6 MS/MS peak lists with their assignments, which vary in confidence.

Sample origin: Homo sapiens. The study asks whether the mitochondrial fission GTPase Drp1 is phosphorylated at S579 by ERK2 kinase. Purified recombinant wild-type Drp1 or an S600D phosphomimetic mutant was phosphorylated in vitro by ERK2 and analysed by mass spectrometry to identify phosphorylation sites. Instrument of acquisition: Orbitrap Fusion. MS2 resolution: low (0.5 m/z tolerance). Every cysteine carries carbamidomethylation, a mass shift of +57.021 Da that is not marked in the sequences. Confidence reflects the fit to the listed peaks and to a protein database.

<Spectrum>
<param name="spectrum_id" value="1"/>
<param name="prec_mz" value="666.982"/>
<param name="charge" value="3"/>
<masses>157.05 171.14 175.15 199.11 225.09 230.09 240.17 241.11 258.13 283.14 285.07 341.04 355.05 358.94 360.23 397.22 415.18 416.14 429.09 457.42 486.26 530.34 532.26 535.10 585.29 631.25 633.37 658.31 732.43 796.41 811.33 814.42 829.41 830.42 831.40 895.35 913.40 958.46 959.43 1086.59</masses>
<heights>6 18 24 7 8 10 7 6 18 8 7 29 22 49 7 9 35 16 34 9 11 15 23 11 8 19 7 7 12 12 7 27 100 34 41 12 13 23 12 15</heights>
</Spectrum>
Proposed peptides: unidentified

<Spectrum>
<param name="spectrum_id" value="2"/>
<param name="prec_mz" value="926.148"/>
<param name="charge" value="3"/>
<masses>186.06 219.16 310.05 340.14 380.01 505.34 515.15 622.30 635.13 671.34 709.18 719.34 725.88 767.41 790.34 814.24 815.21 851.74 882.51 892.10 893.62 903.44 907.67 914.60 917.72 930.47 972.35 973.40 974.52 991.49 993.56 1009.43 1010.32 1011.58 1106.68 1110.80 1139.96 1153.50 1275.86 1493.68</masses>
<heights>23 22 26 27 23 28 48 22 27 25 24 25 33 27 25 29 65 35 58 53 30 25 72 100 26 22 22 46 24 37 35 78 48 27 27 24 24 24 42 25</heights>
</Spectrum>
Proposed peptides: no reliable match

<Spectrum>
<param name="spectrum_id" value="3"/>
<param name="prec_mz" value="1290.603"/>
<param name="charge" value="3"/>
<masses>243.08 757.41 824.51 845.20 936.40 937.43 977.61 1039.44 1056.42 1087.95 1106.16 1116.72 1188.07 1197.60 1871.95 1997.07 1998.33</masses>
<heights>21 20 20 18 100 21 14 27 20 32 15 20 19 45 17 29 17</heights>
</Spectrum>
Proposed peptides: no confident match

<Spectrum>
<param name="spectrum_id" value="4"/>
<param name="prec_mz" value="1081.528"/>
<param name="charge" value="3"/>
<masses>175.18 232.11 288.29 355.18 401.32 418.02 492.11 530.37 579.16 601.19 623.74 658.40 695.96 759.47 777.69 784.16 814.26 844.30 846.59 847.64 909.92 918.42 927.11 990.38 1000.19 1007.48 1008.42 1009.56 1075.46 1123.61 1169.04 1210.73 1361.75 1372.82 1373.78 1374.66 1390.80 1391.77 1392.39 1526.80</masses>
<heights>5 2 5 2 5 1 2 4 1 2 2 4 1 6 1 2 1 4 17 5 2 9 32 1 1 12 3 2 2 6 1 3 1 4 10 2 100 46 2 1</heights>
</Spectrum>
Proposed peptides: not identified

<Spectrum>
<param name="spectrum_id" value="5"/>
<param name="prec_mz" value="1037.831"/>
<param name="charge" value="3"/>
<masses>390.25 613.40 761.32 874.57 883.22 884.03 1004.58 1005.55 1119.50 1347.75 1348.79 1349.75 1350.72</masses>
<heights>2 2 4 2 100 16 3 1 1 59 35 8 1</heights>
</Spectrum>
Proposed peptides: unknown

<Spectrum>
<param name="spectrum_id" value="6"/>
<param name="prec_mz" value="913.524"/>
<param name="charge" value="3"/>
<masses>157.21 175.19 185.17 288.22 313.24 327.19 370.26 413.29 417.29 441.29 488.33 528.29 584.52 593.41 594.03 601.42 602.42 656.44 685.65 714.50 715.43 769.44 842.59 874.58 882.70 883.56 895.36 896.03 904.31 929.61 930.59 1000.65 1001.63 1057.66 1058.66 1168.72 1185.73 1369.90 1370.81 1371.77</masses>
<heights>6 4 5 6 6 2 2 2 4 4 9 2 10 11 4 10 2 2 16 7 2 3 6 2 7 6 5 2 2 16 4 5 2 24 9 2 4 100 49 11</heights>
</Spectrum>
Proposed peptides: none found